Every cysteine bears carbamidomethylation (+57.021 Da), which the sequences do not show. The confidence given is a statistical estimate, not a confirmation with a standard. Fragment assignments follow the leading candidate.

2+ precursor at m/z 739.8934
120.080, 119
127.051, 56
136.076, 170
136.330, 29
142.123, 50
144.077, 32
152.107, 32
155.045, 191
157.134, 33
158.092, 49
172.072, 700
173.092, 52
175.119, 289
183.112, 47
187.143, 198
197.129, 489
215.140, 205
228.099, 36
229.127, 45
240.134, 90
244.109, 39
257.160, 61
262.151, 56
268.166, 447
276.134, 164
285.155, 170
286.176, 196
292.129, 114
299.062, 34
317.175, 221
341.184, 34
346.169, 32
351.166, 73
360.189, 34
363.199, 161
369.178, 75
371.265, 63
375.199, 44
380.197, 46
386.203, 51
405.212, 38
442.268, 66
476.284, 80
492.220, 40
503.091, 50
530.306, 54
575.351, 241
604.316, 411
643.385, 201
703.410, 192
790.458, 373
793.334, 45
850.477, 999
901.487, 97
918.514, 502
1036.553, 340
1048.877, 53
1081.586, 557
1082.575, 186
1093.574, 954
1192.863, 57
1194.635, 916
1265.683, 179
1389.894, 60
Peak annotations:
  120.080 F immonium
  144.077 a2
  155.045 b2-NH3
  158.092 y1-NH3
  172.072 b2
  175.119 y1
  244.109 internal-GW
  257.160 a3
  262.151 y2
  276.134 internal-FQ
  285.155 b3
  346.169 y3-NH3
  363.199 y3
  369.178 b4-NH3
  386.203 b4
  442.268 internal-QVLT
  476.284 y4
  492.220 internal-TGWF
  575.351 y5
  703.410 y6
  850.477 y7
  1036.553 y8
  1093.574 y9
  1194.635 y10
Ranked matches:
* GNLTGWFQVLTSR, probability 0.99
Calculated mass: 1477.7678 Da
From protein: Lipoprotein (HMPREF9195_00440, A0AA87TFP0)
Residues: 65-77
Measured neutral mass: 1477.772 Da
Residues the ladder does not order: G1-N2
Probably co-isolated: ITALYQFLNGIAR, charge 2, m/z 740.42; its peaks: b2 215.140, b3 286.176, y5 530.306, y6 643.385, y7 790.458, y8 918.514, y9 1081.586

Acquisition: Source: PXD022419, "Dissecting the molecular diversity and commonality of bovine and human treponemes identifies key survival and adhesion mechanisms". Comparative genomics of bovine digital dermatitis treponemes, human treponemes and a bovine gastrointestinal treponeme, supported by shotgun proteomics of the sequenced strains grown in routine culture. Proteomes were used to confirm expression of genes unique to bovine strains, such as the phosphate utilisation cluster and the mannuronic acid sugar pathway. The protein sample was treated with trypsin for digestion. Data acquired on Q Exactive.